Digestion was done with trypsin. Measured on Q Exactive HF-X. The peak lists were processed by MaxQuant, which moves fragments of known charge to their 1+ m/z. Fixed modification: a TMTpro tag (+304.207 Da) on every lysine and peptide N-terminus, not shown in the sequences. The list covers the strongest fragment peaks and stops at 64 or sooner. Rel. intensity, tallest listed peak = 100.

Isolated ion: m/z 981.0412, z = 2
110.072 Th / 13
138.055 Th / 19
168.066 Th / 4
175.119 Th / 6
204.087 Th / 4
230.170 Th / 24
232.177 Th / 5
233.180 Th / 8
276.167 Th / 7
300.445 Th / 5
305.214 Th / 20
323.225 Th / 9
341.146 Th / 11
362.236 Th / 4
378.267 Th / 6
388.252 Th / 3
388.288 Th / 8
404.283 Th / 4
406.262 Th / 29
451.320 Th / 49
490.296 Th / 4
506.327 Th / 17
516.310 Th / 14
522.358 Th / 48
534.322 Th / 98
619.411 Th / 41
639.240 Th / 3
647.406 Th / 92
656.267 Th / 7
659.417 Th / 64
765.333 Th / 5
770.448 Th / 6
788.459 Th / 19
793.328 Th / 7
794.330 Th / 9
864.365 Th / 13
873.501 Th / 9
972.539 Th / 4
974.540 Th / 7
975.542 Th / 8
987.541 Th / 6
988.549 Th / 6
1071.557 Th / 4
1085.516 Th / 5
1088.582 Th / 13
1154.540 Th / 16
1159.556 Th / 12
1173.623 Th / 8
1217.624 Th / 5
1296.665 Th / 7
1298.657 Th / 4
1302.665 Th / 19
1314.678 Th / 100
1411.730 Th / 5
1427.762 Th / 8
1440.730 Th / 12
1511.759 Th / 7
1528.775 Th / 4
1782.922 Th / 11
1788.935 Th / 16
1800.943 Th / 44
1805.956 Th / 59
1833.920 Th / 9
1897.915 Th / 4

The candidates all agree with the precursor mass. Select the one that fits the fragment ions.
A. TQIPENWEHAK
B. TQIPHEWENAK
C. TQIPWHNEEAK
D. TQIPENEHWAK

TQIPENWEHAK, labeled A. Matches (b and y ions) = 16 for A, 8 for B, 8 for C and 12 for D.

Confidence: 99%
Assigned peaks:
immonium H 110.072
whole tag 305.214
internal PEN 341.146
a1 378.267
b1 406.262
y1 451.320
a2 506.327
b2-H2O 516.310
y2 522.358
b2 534.322
a3 619.411
b3 647.406
internal PENWE 656.267
y3 659.417
y4-H2O 770.448
y4 788.459
internal PENWEH 793.328
b5 873.501
y5 974.540
y5 isotope 975.542
b6 987.541
b6 isotope 988.549
y6-NH3 1071.557
y6 1088.582
b7 1173.623
y7 1217.624
y8-H2O 1296.665
b8 1302.665
y8 1314.678
y9 1427.762